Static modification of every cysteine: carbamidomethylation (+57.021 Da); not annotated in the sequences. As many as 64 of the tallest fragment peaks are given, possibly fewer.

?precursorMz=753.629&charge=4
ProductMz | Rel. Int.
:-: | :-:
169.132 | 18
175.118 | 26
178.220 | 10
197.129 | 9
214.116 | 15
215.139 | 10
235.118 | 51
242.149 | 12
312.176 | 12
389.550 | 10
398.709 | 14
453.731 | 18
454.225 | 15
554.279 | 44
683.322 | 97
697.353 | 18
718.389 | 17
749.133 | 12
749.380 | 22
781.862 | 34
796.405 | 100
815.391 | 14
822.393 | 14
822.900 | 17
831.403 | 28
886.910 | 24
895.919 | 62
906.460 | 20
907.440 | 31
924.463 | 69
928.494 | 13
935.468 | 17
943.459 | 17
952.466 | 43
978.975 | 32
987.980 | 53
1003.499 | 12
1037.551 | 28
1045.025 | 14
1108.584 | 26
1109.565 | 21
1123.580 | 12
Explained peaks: [(175.118, "y1+ +R"), (312.176, "y2+ +H"), (554.279, "y4+ +NQ"), (683.322, "y5+ +E"), (796.405, "y6+ +I"), (398.709, "y6++"), (924.463, "y7+ +Q"), (1037.551, "y8+ +L"), (1108.584, "y9+ +A"), (235.118, "b2+ +HP"), (781.862, "b13++"), (831.403, "b14++ +V"), (895.919, "b15++ +E"), (952.466, "b16++ +L"), (987.980, "b17++ +A"), (906.460, "y7-H2O+"), (907.440, "y7-NH3+"), (453.731, "y7-H2O++"), (454.225, "y7-NH3++"), (822.393, "b14-H2O++"), (886.910, "b15-H2O++"), (943.459, "b16-H2O++"), (978.975, "b17-H2O++"), (749.133, "p-H2O++++"), (169.132, "internal PV-CO"), (197.129, "internal PV"), (242.149, "internal LQ"), (749.380, "p-H2O++++ 13C"), (822.900, "b14-H2O++ 13C")]
Peptide matches: {"HPVEELLDSYHNQVELALQIENQHR": "confident, 99%"}
Modifications: none | Elemental formula: C131H203N39O43 | Matched intensity: 84% | Bonds covered: 12 of 24 | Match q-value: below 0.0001 | Source protein: Phosphatidylinositol 4-phosphate 3-kinase C2 domain-containing subunit alpha (PIK3C2A, O00443) | Protein's organism: Homo sapiens | Neutral mass: 3010.487 Da

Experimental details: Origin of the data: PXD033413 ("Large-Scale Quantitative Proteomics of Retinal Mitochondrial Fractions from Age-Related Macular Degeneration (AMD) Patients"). The sample comes from Homo sapiens. The sample: material: retinal pigment epithelium, organelle-enriched fraction; clinical group: no AMD (Minnesota Grading System stage 1). Proteolytic enzyme: trypsin. The peptides were measured on Orbitrap Fusion Lumos.